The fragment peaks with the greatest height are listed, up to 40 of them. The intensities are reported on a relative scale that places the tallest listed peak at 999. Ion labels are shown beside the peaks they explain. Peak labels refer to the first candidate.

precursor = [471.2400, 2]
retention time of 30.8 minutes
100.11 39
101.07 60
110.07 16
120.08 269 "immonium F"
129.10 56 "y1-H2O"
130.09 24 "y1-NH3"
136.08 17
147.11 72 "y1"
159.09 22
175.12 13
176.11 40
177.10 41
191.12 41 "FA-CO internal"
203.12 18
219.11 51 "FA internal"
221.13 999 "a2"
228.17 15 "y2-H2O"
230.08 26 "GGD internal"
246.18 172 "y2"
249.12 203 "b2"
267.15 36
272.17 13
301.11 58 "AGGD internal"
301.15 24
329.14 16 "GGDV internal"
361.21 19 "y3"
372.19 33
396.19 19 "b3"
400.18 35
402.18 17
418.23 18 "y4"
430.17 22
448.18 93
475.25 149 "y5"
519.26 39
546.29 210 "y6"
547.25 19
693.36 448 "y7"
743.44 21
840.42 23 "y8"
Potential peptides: {"TFFAGGDVK": 0.99}
Mass error: +0.0 ppm | Source protein: Probable fatty oxidation protein FadB (fadB, O53872)

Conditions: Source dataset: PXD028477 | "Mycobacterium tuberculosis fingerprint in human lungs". The study covers Homo sapiens and Mycobacterium tuberculosis H37Rv. Enzyme used for proteolysis: trypsin. Acquired on Q Exactive HF-X.